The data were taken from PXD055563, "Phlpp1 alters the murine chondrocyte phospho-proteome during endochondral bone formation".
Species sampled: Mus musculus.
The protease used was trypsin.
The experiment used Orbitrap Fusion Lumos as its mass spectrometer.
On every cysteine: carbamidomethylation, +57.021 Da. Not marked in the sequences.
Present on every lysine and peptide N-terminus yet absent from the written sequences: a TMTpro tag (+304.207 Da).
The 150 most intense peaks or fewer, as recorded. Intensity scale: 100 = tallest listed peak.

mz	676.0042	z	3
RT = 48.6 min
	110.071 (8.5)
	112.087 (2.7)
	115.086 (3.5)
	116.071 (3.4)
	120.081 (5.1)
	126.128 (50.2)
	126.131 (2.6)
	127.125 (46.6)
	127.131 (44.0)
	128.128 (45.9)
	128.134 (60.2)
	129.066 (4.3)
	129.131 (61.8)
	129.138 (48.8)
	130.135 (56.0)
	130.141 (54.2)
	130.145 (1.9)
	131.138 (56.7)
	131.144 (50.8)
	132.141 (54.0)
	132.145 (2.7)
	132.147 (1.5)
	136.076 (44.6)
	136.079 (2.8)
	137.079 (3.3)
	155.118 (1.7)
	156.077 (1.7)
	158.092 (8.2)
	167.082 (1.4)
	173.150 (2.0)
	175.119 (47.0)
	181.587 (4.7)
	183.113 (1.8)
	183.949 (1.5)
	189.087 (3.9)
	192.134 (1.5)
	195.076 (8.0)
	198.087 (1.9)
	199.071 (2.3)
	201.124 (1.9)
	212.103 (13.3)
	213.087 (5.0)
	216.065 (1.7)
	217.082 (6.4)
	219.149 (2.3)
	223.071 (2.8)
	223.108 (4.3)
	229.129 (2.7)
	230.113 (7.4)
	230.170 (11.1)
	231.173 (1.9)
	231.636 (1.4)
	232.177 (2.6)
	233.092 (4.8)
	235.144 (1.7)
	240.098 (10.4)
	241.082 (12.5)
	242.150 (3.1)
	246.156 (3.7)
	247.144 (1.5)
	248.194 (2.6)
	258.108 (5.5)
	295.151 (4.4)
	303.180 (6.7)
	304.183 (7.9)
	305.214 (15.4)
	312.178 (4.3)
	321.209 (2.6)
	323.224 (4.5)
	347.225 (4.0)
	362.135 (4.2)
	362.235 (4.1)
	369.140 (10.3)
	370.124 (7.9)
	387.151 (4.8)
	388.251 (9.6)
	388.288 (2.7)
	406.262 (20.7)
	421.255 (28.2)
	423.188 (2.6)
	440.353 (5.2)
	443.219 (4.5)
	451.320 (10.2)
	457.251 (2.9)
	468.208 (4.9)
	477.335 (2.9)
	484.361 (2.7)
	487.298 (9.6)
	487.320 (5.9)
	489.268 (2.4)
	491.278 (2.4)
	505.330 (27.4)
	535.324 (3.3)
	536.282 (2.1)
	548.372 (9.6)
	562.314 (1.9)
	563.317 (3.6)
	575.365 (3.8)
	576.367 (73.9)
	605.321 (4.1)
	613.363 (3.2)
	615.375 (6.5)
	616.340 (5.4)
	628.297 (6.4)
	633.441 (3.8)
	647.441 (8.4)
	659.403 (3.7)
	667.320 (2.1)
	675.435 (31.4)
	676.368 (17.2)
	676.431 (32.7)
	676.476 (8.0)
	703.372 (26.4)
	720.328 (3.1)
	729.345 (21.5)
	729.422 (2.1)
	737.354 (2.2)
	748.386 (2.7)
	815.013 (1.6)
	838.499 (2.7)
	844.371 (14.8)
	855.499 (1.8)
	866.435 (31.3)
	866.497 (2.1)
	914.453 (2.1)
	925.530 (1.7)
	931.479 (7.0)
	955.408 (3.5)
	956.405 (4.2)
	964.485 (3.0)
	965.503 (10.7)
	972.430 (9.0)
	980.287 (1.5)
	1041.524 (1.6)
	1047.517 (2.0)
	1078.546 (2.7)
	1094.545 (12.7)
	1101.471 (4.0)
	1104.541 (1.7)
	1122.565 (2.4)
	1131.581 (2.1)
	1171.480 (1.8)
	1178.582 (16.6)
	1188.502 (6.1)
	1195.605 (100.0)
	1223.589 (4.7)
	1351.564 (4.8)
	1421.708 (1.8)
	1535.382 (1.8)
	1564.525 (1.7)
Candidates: {"TVAVYSEQDTGQMHR": "99%"}
Calculated monoisotopic mass: 2024.9910 Da
Matched intensity: 59%
Precursor neutral mass: 2024.991 Da
Residues the ladder does not order: G11-Q12
Assignments:
H immonium 110.071
R-NH3 immonium 112.087
reporter 126.128
reporter 126.131
reporter 127.125
reporter 127.131
reporter 128.128
reporter 128.134
reporter 129.131
reporter 129.138
reporter 130.135
reporter 130.141
reporter 130.145
reporter 131.138
reporter 131.144
reporter 132.141
reporter 132.145
reporter 132.147
Y immonium 136.076
Y immonium isotope 137.079
y1-NH3+ 158.092
y1+ 175.119
y2-NH3+ 295.151
whole tag 305.214
y2+ 312.178
b1+ 406.262
y3+ 443.219
a2+ 477.335
b2-H2O+ 487.320
b2+ 505.330
a3+ 548.372
b3+ 576.367
y5+ 628.297
y6+ 729.345
b5+ 838.499
y7+ 844.371
b6+ 925.530
y8-NH3+ 955.408
y8-NH3+ isotope 956.405
y8+ 972.430
y9+ 1101.471
y10-NH3+ 1171.480
y10+ 1188.502
y11+ 1351.564